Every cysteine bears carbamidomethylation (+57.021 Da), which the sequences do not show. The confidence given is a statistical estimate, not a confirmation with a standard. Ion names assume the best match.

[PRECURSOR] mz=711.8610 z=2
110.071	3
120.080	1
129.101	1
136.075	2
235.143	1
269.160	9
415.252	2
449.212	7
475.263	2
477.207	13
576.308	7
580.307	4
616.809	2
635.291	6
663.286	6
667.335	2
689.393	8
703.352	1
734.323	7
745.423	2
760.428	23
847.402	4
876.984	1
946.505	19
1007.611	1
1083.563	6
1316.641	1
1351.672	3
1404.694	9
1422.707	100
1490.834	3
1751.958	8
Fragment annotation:
- 110.071: imm H
- 449.212: a4
- 475.263: y4
- 477.207: b4
- 576.308: y5
- 616.809: b10(2+)
- 635.291: a5
- 663.286: b5
- 667.335: b11(2+)
- 689.393: y6
- 734.323: b6
- 760.428: y7
- 847.402: b7
- 946.505: y8
- 1083.563: y9
- 1316.641: b11-NH3
- 1422.707: p
Peptide matches:
1) [Gln->pyro-Glu]-QLDHWALTQRTA (0.99)
Intensity explained: 82%; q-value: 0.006; Residues the ladder does not order: Q1-D3, Q9-R10

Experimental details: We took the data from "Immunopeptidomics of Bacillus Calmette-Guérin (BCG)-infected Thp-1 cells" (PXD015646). Proteolytic digestion was not part of the sample preparation. Data were collected on Orbitrap Fusion Lumos.